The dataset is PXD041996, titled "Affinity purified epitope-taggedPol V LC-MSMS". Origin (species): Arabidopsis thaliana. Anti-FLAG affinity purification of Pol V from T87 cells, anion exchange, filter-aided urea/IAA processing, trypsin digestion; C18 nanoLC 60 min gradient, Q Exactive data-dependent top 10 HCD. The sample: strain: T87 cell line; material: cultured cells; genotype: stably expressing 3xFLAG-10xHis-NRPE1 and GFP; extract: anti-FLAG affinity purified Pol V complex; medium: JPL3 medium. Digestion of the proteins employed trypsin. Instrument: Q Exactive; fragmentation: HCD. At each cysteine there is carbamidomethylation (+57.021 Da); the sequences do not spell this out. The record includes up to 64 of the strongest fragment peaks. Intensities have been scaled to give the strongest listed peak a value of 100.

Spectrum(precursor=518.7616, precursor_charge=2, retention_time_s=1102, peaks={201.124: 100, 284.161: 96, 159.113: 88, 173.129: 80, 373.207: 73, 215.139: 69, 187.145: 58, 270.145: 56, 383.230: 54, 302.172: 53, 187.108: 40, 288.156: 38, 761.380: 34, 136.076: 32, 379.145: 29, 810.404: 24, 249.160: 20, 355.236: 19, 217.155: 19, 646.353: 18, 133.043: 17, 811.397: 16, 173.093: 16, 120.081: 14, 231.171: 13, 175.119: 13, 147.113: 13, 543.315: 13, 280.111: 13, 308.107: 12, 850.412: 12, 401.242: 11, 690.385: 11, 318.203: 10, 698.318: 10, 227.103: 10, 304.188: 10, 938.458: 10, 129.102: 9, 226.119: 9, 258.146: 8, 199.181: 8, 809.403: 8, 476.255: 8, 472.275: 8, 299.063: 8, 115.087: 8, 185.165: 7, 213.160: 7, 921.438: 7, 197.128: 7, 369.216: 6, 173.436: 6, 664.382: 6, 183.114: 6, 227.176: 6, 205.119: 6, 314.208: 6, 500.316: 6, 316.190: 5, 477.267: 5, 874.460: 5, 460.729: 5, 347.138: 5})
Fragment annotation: 120.08 F immonium, 129.10 y1-H2O, 133.04 C(cam) immonium, 147.11 y1, 159.11 a2, 187.11 b2, 258.15 y2-H2O, 347.14 b3, 373.21 y3, 379.15 CFA internal, 472.28 y4, 543.32 y5, 690.39 y6, 761.38 b7, 850.41 y7
Interpretation: SVCFAVPEK
Est. probability: 99%
Chemical formula: C46H73N11O14S; Monoisotopic mass: 1035.5059 Da; Precursor mass error: +2.6 ppm; Backbone bonds with an ion: 7 of 8; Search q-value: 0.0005; Residues the ladder does not order: S1-V2